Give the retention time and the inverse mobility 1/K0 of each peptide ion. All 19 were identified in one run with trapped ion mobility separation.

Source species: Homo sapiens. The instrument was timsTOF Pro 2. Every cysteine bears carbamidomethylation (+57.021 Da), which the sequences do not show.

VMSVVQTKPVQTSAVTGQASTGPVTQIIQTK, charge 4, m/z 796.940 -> 1/K0 1.068, RT 71.4 min
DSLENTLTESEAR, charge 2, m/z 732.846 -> 1/K0 1.018, RT 57.0 min
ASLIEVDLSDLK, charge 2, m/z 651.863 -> 1/K0 0.969, RT 82.9 min
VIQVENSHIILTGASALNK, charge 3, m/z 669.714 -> 1/K0 0.997, RT 66.8 min
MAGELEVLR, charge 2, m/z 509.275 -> 1/K0 0.879, RT 61.6 min
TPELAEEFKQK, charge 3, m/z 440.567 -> 1/K0 0.788, RT 44.7 min
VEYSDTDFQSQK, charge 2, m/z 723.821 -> 1/K0 1.023, RT 41.5 min
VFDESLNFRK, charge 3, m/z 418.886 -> 1/K0 0.758, RT 53.0 min
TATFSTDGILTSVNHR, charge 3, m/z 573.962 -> 1/K0 0.897, RT 62.9 min
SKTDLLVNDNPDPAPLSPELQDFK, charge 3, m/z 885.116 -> 1/K0 1.000, RT 79.2 min
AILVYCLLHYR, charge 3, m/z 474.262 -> 1/K0 0.818, RT 79.2 min
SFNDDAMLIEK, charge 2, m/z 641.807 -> 1/K0 0.972, RT 61.7 min
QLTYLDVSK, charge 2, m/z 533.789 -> 1/K0 0.897, RT 55.5 min
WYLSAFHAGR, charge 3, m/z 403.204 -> 1/K0 0.779, RT 60.9 min
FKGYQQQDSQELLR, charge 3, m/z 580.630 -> 1/K0 0.866, RT 47.1 min
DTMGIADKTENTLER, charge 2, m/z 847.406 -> 1/K0 1.113, RT 53.6 min
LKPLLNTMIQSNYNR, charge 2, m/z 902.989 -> 1/K0 1.163, RT 62.7 min
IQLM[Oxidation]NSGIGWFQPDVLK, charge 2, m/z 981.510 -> 1/K0 1.183, RT 90.3 min
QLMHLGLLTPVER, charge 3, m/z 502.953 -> 1/K0 0.854, RT 72.1 min